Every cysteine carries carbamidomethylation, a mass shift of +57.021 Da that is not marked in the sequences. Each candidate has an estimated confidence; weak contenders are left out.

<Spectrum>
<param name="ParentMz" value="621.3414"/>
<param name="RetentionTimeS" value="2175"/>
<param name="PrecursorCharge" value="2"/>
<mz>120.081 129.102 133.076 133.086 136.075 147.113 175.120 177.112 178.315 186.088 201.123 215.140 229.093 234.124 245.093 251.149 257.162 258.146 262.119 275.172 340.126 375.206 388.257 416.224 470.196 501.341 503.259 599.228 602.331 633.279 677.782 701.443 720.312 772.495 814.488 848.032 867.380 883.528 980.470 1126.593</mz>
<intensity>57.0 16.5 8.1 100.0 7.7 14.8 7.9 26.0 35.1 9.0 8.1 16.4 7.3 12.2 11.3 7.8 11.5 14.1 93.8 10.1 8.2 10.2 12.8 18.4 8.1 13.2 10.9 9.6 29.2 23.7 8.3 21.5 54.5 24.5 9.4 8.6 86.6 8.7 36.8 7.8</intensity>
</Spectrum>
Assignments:
mz,ion
147.113,y1 +K
275.172,y2 +Q
388.257,y3 +L
501.341,y4 +L
701.443,y6 +SL
772.495,y7 +A
470.196,b4
129.102,y1-H2O
257.162,y2-H2O
258.146,y2-NH3
883.528,y8-NH3
Plausible peptides:
1. [+42.0106]-ANNQASLLLQK 0.90
Molecular formula: C53H92N16O18; Matched intensity: 18%; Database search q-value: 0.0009; Source protein: Ubiquitin-conjugating enzyme E2 14 (UBC14, P42747); Species: Arabidopsis thaliana

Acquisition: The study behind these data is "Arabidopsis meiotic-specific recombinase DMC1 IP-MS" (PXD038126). In terms of species, the sample is from Arabidopsis thaliana. Experimental condition: treatment: anti-FLAG immunoprecipitation. Proteolysis was carried out with trypsin. Spectra from Orbitrap Fusion Lumos, fragmentation method HCD.